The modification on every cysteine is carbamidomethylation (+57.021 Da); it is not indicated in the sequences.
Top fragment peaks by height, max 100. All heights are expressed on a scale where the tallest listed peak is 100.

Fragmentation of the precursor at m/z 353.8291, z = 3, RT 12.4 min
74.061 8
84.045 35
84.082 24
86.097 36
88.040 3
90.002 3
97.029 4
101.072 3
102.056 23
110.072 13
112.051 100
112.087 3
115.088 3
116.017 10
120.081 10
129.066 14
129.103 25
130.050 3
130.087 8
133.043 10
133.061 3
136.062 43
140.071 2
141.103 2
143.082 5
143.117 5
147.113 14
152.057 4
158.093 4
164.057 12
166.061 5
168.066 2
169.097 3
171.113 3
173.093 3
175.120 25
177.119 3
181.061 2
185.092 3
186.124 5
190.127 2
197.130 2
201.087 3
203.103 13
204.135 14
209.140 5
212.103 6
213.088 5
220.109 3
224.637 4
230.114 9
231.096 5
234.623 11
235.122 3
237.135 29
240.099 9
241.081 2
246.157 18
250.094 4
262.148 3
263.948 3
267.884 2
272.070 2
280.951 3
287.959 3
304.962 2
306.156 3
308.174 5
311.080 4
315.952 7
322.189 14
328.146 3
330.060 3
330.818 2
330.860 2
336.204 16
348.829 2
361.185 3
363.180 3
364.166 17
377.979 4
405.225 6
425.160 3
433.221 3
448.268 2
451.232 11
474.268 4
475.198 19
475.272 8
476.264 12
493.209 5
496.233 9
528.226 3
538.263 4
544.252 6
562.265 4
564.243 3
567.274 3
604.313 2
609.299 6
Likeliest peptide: VHVCAECGK [0.99]
Monoisotopic mass: 1058.4637 Da
Share of listed intensity explained: 33%
Bond coverage: 7 of 8
Marked peaks:
74.061 y(1)++
84.045 immonium E-H2O
84.082 immonium K-NH3
102.056 immonium E
110.072 immonium H
129.103 y(1)-H2O
130.087 y(1)-NH3
133.043 immonium C(cam)
147.113 y(1)
186.124 y(2)-H2O
204.135 y(2)
209.140 a(2)
237.135 b(2)
336.204 b(3)
364.166 y(3)
475.198 y(4)-H2O
493.209 y(4)
496.233 b(4)
564.243 y(5)
567.274 b(5)

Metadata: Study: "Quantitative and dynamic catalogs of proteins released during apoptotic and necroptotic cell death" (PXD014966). Organism(s): Homo sapiens. Sample details: treatment: vehicle (DMSO); time: 7 h; method: label-free. Protease used: trypsin. Spectra were acquired by HCD fragmentation.